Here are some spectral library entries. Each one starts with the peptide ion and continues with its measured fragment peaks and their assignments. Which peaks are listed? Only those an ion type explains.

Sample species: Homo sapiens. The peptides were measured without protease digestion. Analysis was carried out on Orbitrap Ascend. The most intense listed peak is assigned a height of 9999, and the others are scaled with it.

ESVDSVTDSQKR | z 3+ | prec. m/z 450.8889
159.113|1492 = internal SV-CO
169.097|286 = internal SV-H2O
175.071|297 = internal DS-CO
175.119|847 = y(1)
187.108|874 = internal SV
189.087|404 = a(2)
199.072|528 = b(2)-H2O
203.067|424 = internal DS
215.103|314 = internal VD
259.657|387 = y(4)(2+)
298.140|218 = b(3)-H2O
302.135|347 = internal SVD
403.183|266 = internal DSVT
413.167|202 = b(4)-H2O
518.306|1233 = y(4)
633.332|2946 = y(5)
716.373|298 = y(6)-H2O
717.358|314 = y(6)-NH3
734.380|9999 = y(6)
833.449|3374 = y(7)
1017.496|3667 = y(9)-H2O
1035.507|9584 = y(9)
1134.579|1808 = y(10)
Probability: 99%

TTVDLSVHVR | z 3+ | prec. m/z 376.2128
110.071|3876 = immonium H
175.108|1700 = a(2)
175.119|4849 = y(1)
203.103|908 = b(2)
206.127|884 = y(3)(2+)
255.661|670 = y(4)(2+)
274.187|1002 = y(2)
299.177|546 = y(5)(2+)
316.151|823 = internal TVD
355.720|903 = y(6)(2+)
411.247|3316 = y(3)
510.313|1991 = y(4)
597.346|8370 = y(5)
710.431|4693 = y(6)
807.452|551 = y(7)-H2O
825.458|9999 = y(7)
Probability: 99%

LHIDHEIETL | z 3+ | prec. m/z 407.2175
110.071|1008 = immonium H
132.102|2836 = y(1)
215.139|1141 = y(2)-H2O
223.156|580 = a(2)
251.151|2764 = b(2)
308.664|1013 = b(5)(2+)
366.180|594 = internal HID
479.260|548 = b(4)
495.220|1034 = internal IDHE
616.320|1521 = b(5)
717.369|2496 = a(6)
745.363|9999 = b(6)
830.454|1623 = a(7)
858.454|1776 = b(7)
987.489|3112 = b(8)
Probability: 99%

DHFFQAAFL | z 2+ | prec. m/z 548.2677
120.081|9999 = immonium F
132.102|594 = y(1)
253.094|1449 = b(2)
279.171|4060 = y(2)
338.148|778 = b(5)(2+)
400.161|2064 = b(3)
409.183|407 = b(7)(2+)
529.217|369 = b(4)-H2O
675.289|1705 = b(5)
746.326|7367 = b(6)
789.371|596 = a(7)
817.363|8969 = b(7)
936.442|502 = a(8)
964.431|1022 = b(8)
Probability: 99%

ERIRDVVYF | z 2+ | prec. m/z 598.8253
120.081|158 = immonium F
136.076|250 = immonium Y
329.149|146 = y(2)
670.362|578 = b(5)
752.404|101 = b(6)-NH3
851.475|332 = b(7)-NH3
1003.569|140 = a(8)
1031.562|249 = b(8)
1049.573|494 = y(8)-H2O
1067.600|338 = y(8)
1196.642|9999 = precursor
Probability: 99%